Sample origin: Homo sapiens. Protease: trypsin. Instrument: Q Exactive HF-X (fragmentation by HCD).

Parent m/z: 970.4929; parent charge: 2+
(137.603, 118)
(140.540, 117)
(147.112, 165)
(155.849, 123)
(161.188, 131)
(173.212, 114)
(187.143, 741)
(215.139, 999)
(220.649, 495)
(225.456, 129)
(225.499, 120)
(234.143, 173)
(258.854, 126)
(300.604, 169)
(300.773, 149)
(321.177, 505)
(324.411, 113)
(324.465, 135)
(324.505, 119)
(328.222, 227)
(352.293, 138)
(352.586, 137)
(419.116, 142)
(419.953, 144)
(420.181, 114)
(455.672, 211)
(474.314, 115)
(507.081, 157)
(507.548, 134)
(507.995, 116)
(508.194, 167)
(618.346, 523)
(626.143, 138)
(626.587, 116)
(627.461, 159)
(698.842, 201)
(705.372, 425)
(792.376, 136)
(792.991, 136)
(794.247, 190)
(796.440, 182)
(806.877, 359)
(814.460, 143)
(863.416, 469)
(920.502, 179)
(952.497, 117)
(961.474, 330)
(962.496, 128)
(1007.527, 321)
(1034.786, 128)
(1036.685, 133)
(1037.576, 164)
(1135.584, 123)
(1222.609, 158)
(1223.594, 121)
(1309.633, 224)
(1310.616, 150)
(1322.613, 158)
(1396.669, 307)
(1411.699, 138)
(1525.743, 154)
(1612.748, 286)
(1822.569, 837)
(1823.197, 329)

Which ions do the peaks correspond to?
y1 = 147.112, a2 = 187.143, b2 = 215.139, y2 = 234.143, y3 = 321.177, b3 = 328.222, y6 = 618.346, y14 2+ = 698.842, y7 = 705.372, y16 2+ = 806.877, y17 2+ = 863.416, y9 = 920.502, p-H2O 2+ = 961.474, y10 = 1007.527, y11 = 1135.584, y12 = 1222.609, y13 = 1309.633, b13 = 1322.613, y14 = 1396.669, y15 = 1525.743, y16 = 1612.748

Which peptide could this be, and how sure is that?
  TLLSESSSQSSKSPSLSSK 99%

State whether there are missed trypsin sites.
Missed cleavage count: 1; located after K12.

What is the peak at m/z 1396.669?
The annotation at m/z 1396.669 is y14, which stands for the last 14 residues (SSSQSSKSPSLSSK), charge 1+.